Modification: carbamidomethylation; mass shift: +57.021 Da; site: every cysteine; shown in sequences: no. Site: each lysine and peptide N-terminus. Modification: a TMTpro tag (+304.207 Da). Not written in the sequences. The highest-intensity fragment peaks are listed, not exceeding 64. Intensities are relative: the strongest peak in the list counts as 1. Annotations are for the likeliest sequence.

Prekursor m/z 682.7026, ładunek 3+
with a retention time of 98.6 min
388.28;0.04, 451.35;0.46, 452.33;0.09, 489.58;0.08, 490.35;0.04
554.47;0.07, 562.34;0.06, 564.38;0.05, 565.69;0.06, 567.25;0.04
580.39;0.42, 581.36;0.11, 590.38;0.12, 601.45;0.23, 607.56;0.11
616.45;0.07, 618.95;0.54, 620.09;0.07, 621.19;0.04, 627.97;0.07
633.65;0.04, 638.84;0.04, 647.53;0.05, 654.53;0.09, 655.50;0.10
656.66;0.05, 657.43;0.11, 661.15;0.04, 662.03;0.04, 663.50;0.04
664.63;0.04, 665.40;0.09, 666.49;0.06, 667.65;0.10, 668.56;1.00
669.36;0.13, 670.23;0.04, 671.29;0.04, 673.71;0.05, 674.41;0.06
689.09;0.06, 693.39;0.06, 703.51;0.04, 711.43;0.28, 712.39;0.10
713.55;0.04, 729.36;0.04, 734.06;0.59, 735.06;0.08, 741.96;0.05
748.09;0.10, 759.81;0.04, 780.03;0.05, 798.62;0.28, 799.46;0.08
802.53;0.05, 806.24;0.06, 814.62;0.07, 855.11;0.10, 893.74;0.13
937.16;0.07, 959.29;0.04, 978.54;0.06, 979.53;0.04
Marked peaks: {"668.56": "b8^2+", "734.06": "b9^2+", "618.95": "b7^2+", "451.35": "y1", "580.39": "y2", "798.62": "b10^2+", "711.43": "y3", "581.36": "y2 M+1", "712.39": "y3 M+1", "452.33": "y1 M+1", "665.40": "a3", "562.34": "y2-H2O", "978.54": "b5", "979.53": "b5 M+1"}
Likeliest peptide: LQM[+15.9949]WVEEVMEK (confident)
Molecular formula: C79[13C]14H150N16[15N]4O26S2; Cleavages seen: 5 of 10; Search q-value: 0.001; Source protein: Prenylcysteine oxidase 1-like (PCYOX1L, Q8NBM8); Residues: 144-154; Organism: Homo sapiens; Observed mass: 2045.086 Da; Order not shown by the fragments: L1-V5

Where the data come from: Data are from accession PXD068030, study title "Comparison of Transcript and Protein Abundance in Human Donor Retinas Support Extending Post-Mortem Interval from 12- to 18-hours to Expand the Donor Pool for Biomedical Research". The sample was taken from Homo sapiens. The proteins were cleaved with trypsin. Fragmentation: CID; instrument: Orbitrap Eclipse. Low-resolution MS/MS; allow 0.5 m/z on fragment masses.